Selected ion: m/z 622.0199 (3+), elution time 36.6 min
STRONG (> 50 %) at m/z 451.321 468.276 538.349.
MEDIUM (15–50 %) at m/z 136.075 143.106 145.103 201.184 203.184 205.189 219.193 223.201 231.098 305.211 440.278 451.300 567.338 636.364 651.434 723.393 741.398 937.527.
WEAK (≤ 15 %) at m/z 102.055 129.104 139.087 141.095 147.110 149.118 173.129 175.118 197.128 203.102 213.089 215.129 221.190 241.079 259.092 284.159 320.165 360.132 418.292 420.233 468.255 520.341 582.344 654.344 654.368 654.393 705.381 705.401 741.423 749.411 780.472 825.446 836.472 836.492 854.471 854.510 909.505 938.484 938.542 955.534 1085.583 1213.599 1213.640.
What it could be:
#1 (+304.21)-YVSSLTEEISK(+304.21) (confidence 0.99)
PTMs: an iTRAQ 8-plex tag on the N-terminus and an iTRAQ 8-plex tag on K11; Calculated monoisotopic mass: 1863.0451 Da; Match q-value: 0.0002; From protein: L-type lectin-like domain-containing protein (LMAN1, A0ABI7XWC2); Order not shown by the fragments: none
Peak identities:
ion	m/z
y2	538.349
b1	468.276
y1	451.321
b4-H2O	723.393
b2	567.338
b4	741.398
y3	651.434
tag ion	305.211
immonium Y	136.075
b6-H2O	937.527
int(TE)	231.098
a1	440.278
b3-H2O	636.364
b3	654.368
int(TE-CO)	203.102
b5	854.471
immonium E	102.055
int(EE)	259.092
b6	955.534
b8	1213.640
b5-H2O	836.472
y4	780.472
int(EE-H2O)	241.079
y2-H2O	520.341
y5	909.505

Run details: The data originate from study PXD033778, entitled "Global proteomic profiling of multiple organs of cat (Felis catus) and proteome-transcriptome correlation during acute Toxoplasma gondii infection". Species sampled: Felis catus. The sample: time: 7 days post-infection. Proteins were cut into peptides with trypsin. Measured on TripleTOF 5600.